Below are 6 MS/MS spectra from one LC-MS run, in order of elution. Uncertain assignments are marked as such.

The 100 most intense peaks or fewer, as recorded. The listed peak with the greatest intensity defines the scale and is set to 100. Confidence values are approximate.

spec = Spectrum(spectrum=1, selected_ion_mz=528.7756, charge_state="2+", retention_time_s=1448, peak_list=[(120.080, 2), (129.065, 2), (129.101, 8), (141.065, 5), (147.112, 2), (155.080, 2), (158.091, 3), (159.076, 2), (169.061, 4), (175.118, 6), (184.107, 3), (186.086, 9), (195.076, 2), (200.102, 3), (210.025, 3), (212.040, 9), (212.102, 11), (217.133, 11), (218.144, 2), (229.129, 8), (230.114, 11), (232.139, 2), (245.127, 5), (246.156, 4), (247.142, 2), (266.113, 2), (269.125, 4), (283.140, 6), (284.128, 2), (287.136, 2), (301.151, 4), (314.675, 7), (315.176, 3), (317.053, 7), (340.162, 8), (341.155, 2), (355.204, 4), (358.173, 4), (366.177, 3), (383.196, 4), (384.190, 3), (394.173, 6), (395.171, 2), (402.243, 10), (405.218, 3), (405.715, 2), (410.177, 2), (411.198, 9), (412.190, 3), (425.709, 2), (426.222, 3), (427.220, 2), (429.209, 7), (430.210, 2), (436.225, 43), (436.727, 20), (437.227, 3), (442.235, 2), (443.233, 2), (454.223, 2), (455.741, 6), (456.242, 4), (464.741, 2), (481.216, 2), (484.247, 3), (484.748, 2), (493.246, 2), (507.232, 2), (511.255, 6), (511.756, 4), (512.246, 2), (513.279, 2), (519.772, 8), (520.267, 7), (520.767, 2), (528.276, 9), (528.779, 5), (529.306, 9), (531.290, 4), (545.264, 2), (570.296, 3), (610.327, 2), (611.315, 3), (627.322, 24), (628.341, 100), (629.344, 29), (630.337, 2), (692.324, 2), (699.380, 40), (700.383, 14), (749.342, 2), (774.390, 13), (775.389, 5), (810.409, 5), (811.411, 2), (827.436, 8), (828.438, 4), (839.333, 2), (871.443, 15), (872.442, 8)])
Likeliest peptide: AGTQAPEGVAR (0.99)
Ion assignments:
mz,ion
175.12,y1
246.16,y2
402.24,y4
531.29,y5
628.34,y6
314.68,y6++
699.38,y7
827.44,y8
464.74,y9++
129.07,b2
230.11,b3
358.17,b4
429.21,b5
158.09,y1-NH3
229.13,y2-NH3
513.28,y5-H2O
610.33,y6-H2O
611.32,y6-NH3
810.41,y8-NH3
405.22,y8-H2O++
455.74,y9-H2O++
484.25,y10-H2O++
212.10,b3-H2O
340.16,b4-H2O
411.20,b5-H2O
412.19,b5-NH3
519.77,prec-H2O++
520.27,prec-NH3++
528.78,prec++
141.07,int. GT-H2O
159.08,int. GT
200.10,int. QA
269.13,int. GTQ-H2O
283.14,int. TQA-H2O
287.14,int. GTQ
301.15,int. TQA
315.18,y6++ M+1
430.21,b5 M+1
456.24,y9-H2O++ M+1
484.75,y10-H2O++ M+1
520.77,prec-NH3++ M+1
629.34,y6 M+1
700.38,y7 M+1
811.41,y8-NH3 M+1
828.44,y8 M+1

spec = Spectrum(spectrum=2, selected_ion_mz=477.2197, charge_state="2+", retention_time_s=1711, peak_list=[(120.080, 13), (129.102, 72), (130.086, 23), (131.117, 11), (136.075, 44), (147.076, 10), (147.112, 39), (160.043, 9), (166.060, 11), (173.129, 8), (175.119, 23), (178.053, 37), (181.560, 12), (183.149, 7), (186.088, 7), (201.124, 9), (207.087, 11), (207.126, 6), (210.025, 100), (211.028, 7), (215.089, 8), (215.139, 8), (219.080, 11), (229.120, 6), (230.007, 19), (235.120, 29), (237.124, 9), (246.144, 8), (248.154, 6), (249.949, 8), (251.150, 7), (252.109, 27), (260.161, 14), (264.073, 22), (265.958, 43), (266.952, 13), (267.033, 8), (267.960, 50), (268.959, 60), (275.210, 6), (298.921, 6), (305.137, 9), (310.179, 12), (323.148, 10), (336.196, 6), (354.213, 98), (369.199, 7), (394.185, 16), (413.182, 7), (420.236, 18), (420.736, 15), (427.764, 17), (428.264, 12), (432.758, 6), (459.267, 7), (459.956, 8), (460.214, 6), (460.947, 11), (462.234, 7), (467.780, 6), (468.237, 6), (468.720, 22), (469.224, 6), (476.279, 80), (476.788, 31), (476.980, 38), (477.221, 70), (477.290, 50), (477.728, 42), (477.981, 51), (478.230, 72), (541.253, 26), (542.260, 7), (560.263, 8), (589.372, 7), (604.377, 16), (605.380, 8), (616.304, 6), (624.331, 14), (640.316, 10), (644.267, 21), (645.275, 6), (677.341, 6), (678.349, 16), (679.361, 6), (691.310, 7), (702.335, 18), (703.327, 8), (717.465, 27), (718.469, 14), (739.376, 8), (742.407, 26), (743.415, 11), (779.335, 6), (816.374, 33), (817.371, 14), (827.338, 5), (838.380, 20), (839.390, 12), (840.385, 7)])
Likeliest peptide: HNAAFCYK (0.99)
Ion assignments:
mz,ion
147.11,y1
310.18,y2
413.18,y3
560.26,y4
702.34,y6
816.37,y7
252.11,b2
323.15,b3
394.19,b4
541.25,b5
644.27,b6
129.10,y1-H2O
130.09,y1-NH3
305.14,b3-H2O
477.22,prec++
120.08,immonium F
136.08,immonium Y
542.26,b5 M+1
645.28,b6 M+1
817.37,y7 M+1

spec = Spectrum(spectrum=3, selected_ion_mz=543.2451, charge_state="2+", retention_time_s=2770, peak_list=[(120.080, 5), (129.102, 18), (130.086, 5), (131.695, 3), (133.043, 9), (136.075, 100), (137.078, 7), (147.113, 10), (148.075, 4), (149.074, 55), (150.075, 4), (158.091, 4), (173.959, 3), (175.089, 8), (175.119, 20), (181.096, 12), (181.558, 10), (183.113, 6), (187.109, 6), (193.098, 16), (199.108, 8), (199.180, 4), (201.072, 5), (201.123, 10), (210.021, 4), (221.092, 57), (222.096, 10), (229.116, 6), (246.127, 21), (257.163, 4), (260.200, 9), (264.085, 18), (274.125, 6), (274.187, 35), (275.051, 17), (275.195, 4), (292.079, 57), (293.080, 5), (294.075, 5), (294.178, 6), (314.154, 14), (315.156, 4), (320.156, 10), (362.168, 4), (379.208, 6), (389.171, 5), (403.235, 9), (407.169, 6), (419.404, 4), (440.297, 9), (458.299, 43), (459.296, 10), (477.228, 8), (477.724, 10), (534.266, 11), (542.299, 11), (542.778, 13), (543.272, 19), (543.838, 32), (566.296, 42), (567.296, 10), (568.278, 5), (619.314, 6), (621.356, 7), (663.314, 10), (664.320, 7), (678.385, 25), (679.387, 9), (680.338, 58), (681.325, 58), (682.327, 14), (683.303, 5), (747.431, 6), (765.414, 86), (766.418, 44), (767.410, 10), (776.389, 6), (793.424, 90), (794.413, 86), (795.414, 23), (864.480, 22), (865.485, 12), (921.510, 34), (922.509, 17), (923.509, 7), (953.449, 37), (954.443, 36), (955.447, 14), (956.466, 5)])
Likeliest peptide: MC(cam)LNYEVR via the M+1 peak (0.45) / MC(cam)LN(deam)YEVR (0.40)
Ion assignments, assuming the first:
mz,ion
175.12,y1
274.19,y2
403.24,y3
566.30,y4
680.34,y5
793.42,y6
953.45,y7
477.23,y7++
292.08,b2
158.09,y1-NH3
257.16,y2-NH3
663.31,y5-NH3
776.39,y6-NH3
264.09,a2
133.04,immonium C(cam)
136.08,immonium Y
137.08,immonium Y M+1
293.08,b2 M+1
567.30,y4 M+1
664.32,y5-NH3 M+1

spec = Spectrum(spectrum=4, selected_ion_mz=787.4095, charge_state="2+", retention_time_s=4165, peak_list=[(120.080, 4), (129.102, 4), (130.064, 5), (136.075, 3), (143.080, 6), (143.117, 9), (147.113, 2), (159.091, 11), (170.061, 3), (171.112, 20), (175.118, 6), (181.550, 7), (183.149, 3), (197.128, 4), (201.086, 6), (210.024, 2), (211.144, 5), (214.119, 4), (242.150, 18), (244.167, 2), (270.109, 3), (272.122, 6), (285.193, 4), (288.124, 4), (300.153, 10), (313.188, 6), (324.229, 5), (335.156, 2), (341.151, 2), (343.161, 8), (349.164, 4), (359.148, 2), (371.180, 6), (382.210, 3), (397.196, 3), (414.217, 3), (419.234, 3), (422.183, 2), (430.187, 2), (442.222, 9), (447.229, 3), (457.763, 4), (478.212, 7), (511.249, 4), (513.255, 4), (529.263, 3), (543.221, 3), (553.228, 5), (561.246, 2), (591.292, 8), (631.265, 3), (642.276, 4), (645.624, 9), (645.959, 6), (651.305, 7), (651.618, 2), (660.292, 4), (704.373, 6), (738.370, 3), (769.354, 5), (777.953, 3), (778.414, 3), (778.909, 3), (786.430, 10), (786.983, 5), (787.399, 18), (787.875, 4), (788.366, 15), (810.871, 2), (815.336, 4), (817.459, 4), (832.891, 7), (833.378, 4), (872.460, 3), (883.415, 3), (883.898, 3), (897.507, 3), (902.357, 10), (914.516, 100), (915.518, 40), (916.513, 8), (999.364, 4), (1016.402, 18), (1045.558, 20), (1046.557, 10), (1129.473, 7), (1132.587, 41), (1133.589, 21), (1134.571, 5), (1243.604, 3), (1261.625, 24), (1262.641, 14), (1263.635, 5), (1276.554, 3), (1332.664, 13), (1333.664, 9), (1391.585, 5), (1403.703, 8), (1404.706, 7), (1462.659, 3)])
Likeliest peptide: VAAAESMPLLLECAR (0.99)
Ion assignments:
mz,ion
175.12,y1
349.16,y3
478.21,y4
591.29,y5
704.37,y6
817.46,y7
914.52,y8
457.76,y8++
1045.56,y9
1132.59,y10
1261.63,y11
1332.66,y12
1403.70,y13
171.11,b2
242.15,b3
313.19,b4
442.22,b5
529.26,b6
660.29,b7
1243.60,y11-H2O
511.25,b6-H2O
143.12,a2
285.19,a4
778.41,prec-H2O++
778.91,prec-NH3++
143.08,int. AA
183.15,int. PL-CO
201.09,int. AE
211.14,int. PL
214.12,int. AAA
272.12,int. AAE
324.23,int. PLL
343.16,int. AAAE
915.52,y8 M+1
916.51,y8 M+2
1046.56,y9 M+1
1133.59,y10 M+1
1333.66,y12 M+1
1404.71,y13 M+1

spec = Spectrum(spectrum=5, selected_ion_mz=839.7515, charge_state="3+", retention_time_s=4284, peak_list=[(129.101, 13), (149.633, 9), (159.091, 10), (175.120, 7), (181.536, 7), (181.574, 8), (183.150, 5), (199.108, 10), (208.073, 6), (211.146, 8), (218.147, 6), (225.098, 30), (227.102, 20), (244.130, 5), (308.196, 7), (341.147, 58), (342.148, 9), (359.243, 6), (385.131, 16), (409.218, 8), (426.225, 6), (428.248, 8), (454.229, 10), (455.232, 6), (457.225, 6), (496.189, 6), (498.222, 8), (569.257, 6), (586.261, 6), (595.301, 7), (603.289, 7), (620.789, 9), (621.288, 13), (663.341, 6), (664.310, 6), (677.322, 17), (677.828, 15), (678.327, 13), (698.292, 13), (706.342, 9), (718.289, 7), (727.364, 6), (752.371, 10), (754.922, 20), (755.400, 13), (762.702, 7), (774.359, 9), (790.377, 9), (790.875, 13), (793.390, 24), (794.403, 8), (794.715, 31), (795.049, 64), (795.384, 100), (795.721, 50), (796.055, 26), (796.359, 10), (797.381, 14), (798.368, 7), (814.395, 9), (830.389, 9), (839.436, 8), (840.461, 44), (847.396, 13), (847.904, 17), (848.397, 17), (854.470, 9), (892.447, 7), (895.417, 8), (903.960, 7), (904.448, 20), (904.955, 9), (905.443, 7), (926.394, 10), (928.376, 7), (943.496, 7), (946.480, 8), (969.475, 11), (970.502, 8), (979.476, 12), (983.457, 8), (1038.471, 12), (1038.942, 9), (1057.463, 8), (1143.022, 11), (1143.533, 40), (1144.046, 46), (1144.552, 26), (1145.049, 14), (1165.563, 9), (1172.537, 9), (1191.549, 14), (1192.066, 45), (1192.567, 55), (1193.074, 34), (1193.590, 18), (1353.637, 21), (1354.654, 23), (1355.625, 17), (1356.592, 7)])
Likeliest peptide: AALQGGGPPYGPPSTWSVSTMDALR via the M+1 peak (0.90)
Ion assignments:
mz,ion
175.12,y1
359.24,y3
706.34,y6
793.39,y7
892.45,y8
979.48,y9
1165.56,y10
1353.64,y12
677.32,y12++
1038.47,y20++
969.48,b11
895.42,b10-NH3
159.09,immonium W
677.83,y12++ M+1
678.33,y12++ M+2

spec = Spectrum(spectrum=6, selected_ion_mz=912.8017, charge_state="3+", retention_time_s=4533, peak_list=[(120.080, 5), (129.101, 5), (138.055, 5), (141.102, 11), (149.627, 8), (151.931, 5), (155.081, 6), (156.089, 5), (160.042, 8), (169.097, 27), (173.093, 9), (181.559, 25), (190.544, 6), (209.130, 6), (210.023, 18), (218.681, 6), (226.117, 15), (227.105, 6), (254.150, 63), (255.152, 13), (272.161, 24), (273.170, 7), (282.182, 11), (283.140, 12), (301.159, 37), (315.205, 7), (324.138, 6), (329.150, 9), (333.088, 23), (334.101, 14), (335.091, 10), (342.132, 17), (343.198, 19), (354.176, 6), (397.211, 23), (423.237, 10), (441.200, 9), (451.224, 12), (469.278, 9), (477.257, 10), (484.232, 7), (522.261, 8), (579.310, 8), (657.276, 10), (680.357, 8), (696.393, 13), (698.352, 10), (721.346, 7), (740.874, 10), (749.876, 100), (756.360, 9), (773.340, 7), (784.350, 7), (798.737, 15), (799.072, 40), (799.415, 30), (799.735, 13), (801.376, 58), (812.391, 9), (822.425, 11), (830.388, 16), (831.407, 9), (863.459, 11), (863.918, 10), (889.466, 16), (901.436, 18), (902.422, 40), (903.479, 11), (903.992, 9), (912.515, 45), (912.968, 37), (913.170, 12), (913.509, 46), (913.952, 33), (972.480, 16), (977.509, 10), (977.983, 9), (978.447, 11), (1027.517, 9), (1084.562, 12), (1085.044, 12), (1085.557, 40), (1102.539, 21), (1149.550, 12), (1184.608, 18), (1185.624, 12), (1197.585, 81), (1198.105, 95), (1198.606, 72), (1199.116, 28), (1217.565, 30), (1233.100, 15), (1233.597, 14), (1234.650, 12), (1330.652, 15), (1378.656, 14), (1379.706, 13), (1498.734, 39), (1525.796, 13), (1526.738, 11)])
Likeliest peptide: ATVAPEDVSEVIFGHVLAAGCGQNPVR (0.90)
Ion assignments:
mz,ion
830.39,y8
901.44,y9
451.22,y9++
972.48,y10
1085.56,y11
1184.61,y12
1525.80,y15
977.51,y19++
1084.56,y21++
1197.59,y23++
1233.10,y24++
173.09,b2
272.16,b3
343.20,b4
756.36,y7-NH3
155.08,b2-H2O
254.15,b3-H2O
315.21,a4
342.13,int. PED
397.21,int. VAPE
441.20,int. PEDV
657.28,int. PEDVSE
120.08,immonium F
255.15,b3-H2O M+1
1233.60,y24++ M+1

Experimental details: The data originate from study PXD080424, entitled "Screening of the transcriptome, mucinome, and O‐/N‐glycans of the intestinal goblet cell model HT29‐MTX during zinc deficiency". Biological source: Homo sapiens. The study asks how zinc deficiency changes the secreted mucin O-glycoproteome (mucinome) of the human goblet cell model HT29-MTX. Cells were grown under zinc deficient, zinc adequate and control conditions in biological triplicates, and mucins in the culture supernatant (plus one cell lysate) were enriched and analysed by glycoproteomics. The digest was prepared with trypsin. Acquisition details: instrument Orbitrap Eclipse, fragmentation HCD.